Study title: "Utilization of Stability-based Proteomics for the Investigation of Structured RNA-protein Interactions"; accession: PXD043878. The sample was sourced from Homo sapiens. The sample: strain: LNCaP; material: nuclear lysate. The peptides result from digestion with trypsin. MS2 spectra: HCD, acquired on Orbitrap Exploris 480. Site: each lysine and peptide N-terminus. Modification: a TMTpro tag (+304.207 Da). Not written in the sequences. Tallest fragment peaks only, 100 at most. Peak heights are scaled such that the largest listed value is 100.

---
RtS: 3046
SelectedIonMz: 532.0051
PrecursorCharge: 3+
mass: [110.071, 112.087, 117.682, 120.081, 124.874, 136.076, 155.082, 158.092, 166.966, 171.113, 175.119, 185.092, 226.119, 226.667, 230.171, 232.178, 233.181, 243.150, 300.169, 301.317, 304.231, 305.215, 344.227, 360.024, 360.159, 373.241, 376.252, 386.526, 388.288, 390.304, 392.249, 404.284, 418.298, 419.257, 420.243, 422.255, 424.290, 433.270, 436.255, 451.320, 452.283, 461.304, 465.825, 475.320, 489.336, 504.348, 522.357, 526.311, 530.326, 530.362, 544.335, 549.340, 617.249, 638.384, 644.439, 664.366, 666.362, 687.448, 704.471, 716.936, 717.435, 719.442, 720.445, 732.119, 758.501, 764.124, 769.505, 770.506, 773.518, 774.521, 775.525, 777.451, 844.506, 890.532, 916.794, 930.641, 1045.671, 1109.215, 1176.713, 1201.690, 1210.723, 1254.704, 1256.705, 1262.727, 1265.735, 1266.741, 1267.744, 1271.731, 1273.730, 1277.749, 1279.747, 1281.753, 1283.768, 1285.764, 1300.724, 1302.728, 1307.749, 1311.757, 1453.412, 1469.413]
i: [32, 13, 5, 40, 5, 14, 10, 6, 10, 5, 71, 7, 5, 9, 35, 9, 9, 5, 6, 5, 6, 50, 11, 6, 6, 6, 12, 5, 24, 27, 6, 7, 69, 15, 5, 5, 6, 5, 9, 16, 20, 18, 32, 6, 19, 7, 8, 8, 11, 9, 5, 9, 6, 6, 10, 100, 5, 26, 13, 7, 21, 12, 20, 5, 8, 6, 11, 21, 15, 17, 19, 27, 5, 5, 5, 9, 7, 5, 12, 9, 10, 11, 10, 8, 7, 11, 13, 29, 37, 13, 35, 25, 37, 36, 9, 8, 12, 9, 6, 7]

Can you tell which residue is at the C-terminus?
R = arginine.

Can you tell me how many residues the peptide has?
Residues: 8.

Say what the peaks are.
175.12 [y1 +R], 704.47 [y3 +PK], 930.64 [y5 +LL], 465.83 [y5^2], 1045.67 [y6 +D], 1176.71 [y7 +M], 418.30 [b1 +L], 549.34 [b2 +M], 664.37 [b3 +D], 777.45 [b4 +L], 890.53 [b5 +L], 158.09 [y1-17], 687.45 [y3-17], 344.23 [y3-17^2], 390.30 [a1], 360.16 [int MDL], 112.09 [immonium R-17], 305.22 [cleaved tag]

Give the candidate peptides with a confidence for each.
#1 LMDLLPKR: high, 99%

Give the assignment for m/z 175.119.
m/z 175.119, ion y1, the last residue (R), charge 1+.

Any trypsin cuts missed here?
After K7; 1 in total.

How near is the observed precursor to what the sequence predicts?
Referenced to the computed m/z of 532.0050, the error is +0.1 ppm.

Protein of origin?
Cleavage and polyadenylation specificity factor subunit 6 (CPSF6, Q16630), residues 140 to 147.